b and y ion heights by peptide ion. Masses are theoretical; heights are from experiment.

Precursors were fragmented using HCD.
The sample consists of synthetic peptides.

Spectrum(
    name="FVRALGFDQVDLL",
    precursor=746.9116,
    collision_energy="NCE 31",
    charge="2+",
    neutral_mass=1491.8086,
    m_z=[132.102, 245.186, 247.144, 360.213, 396.232, 403.245, 453.745, 459.281, 474.282, 517.775, 567.309, 587.366, 624.822, 644.388, 681.364, 791.456, 849.435, 906.483, 1019.541, 1034.542, 1133.610, 1246.679, 1248.637, 1361.721],
    intensity=[8, 43, 10, 5, 2, 19, 34, 2, 12, 47, 12, 53, 29, 19, 1, 47, 1, 61, 1, 64, 27, 4, 100, 5],
    ion=["y1", "y2", "b2", "y3", "b7(2+)", "b3", "b8(2+)", "y4", "b4", "b9(2+)", "b10(2+)", "b5", "b11(2+)", "b6", "b12(2+)", "b7", "y7", "b8", "y9", "b9", "b10", "y11", "b11", "b12"]
)

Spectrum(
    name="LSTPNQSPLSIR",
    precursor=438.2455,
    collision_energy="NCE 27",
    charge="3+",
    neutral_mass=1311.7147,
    m_z=[175.119, 201.123, 293.190, 302.171, 336.706, 375.235, 457.756, 488.319, 506.283, 513.267, 556.807, 585.372, 641.325, 672.404, 728.357, 800.462, 914.505],
    intensity=[6, 9, 30, 2, 2, 6, 1, 13, 9, 7, 4, 100, 6, 14, 2, 3, 1],
    ion=["y1", "b2", "y5(2+)", "b3", "y6(2+)", "y3", "y8(2+)", "y4", "y9(2+)", "b5", "y10(2+)", "y5", "b6", "y6", "b7", "y7", "y8"]
)

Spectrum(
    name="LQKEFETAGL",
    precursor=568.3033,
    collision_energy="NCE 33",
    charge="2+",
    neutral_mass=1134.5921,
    m_z=[132.102, 189.123, 242.150, 260.160, 361.208, 370.245, 388.203, 438.727, 447.732, 474.245, 499.287, 502.756, 637.319, 646.356, 775.398, 876.446, 894.457, 947.483, 1004.505, 1022.515],
    intensity=[56, 100, 34, 15, 6, 3, 2, 7, 2, 1, 15, 2, 3, 9, 12, 16, 46, 8, 11, 7],
    ion=["y1", "y2", "b2", "y3", "y4", "b3", "b6(2+)", "b7(2+)", "y8(2+)", "b8(2+)", "b4", "b9(2+)", "y6", "b5", "b6", "b7", "y8", "b8", "b9", "y9"]
)

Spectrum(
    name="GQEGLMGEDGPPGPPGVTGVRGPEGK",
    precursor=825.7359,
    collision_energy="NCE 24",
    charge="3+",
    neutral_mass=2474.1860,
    m_z=[147.113, 186.087, 204.134, 315.130, 322.180, 371.714, 372.151, 400.225, 430.230, 450.749, 485.235, 487.251, 500.283, 528.793, 577.320, 616.276, 625.846, 643.352, 654.357, 673.297, 702.883, 742.421, 751.410, 779.920, 799.442, 802.340, 837.434, 900.490, 901.955, 917.367, 930.466, 974.388, 995.986, 999.558, 1052.528, 1056.580, 1071.441, 1081.039, 1145.560, 1153.632, 1168.494, 1225.515, 1250.685, 1307.707, 1322.568, 1404.759, 1558.834, 1575.711],
    intensity=[1, 61, 7, 21, 3, 1, 7, 6, 1, 13, 26, 6, 2, 2, 8, 18, 32, 5, 11, 3, 17, 2, 53, 72, 4, 6, 37, 7, 15, 7, 100, 4, 73, 1, 10, 2, 2, 38, 36, 6, 1, 4, 5, 2, 1, 3, 2, 1],
    ion=["y1", "b2", "y2", "b3", "y6(2+)", "y7(2+)", "b4", "y8(2+)", "y4", "y9(2+)", "b5", "y5", "y10(2+)", "y11(2+)", "y12(2+)", "b6", "y13(2+)", "y6", "y14(2+)", "b7", "y15(2+)", "y7", "y16(2+)", "y17(2+)", "y8", "b8", "y18(2+)", "y9", "y19(2+)", "b9", "y20(2+)", "b10", "y21(2+)", "y10", "y22(2+)", "y11", "b11", "y23(2+)", "y24(2+)", "y12", "b12", "b13", "y13", "y14", "b14", "y15", "y17", "b17"]
)